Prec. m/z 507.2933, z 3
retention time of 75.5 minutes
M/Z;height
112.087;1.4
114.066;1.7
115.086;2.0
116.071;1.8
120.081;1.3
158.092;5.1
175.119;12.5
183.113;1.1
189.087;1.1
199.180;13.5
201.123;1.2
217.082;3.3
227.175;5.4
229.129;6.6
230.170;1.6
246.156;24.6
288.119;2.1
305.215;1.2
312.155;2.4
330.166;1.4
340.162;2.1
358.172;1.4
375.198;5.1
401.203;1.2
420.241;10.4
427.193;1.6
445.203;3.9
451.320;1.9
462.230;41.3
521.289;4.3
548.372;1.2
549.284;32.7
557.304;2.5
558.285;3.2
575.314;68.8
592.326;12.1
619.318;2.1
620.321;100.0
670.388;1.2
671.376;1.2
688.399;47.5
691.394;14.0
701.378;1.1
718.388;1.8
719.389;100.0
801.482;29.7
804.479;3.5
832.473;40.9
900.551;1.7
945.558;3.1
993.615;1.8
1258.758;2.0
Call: (+304.21)-DEAVLILSEAR
Match confidence: 99%
Mods: a TMTpro tag on the N-terminus; Elemental formula: C60[13C]7H115N15[15N]2O22; Mass error: +0.2 ppm; Bonds covered: 10 of 10; Source protein: Glutamate receptor ionotropic, NMDA 2A (Grin2a, Q00959); Protein's organism: Rattus norvegicus
Peak identities: 620.321 is b3, 719.389 is b4, 575.314 is y5, 688.399 is y6, 462.230 is y4, 832.473 is b5, 549.284 is b2, 801.482 is y7, 246.156 is y2, 691.394 is a4, 199.180 is int. LI-CO, 175.119 is y1, 592.326 is a3, 420.241 is b1, 229.129 is y2-NH3, 227.175 is int. LI, 158.092 is y1-NH3, 375.198 is y3, 521.289 is a2, 445.203 is y4-NH3, 804.479 is a5, 217.082 is int. SE, 558.285 is y5-NH3, 945.558 is b6, 557.304 is y5-H2O, 312.155 is int. LSE-H2O, 288.119 is int. SEA, 900.551 is y8, 358.172 is y3-NH3, 330.166 is int. LSE, 112.087 is Imm-R-NH3, 670.388 is y6-H2O, 201.123 is int. LS, 401.203 is int. LSEA, 671.376 is y6-NH3, 305.215 is tag ion, 189.087 is int. SE-CO, 701.378 is b4-H2O, 183.113 is int. LS-H2O

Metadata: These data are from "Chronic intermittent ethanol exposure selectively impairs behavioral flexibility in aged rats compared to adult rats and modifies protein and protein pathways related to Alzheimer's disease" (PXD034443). The sample was sourced from Rattus norvegicus. Experimental condition: material: hippocampus; time: young adult (8 weeks old at start); tmt mix: ethanol gavage and water gavage rats; fraction: 17. The proteins underwent trypsin digestion. Mass spectrometer used: Q Exactive HF.